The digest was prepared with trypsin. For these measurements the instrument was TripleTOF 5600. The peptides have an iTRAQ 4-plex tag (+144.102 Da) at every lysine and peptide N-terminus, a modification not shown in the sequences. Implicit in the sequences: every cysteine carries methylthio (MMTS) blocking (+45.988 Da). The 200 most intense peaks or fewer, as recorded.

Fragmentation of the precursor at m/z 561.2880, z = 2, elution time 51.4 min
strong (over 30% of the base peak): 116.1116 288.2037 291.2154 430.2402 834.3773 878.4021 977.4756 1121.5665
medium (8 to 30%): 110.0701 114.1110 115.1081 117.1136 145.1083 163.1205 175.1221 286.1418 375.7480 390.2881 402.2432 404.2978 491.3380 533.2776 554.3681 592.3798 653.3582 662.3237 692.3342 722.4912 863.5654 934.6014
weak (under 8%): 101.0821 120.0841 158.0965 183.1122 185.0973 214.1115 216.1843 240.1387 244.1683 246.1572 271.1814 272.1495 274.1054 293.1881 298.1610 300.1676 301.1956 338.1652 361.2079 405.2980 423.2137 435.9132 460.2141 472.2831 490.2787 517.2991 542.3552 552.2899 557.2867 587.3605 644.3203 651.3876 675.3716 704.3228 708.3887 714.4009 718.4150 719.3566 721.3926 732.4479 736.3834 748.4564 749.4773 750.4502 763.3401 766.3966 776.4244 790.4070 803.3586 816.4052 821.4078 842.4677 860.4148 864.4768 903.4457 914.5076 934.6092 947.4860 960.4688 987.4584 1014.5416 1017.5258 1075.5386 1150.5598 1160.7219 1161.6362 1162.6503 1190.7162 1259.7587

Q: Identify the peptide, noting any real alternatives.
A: VGEMTGDLR (0.99)

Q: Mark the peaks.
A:
y1: 175.12
y2: 288.20
y6: 692.33
y8: 878.40
b2: 301.20
b3: 430.24
b5: 662.32
b6: 719.36
b7: 834.38
y2-17: 271.18
y5-18^2: 272.15
y6-17^2: 338.17
y7-18: 803.36
b5-18: 644.32
a1: 216.18
a3: 402.24
prec-18^2: 552.29
prec: 1121.57
int. TGD: 274.11
int. GDL: 286.14
cleaved tag: 145.11
tag reporter: 114.11
tag reporter: 115.11
tag reporter: 116.11
tag reporter: 117.11

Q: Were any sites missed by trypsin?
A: Zero missed sites.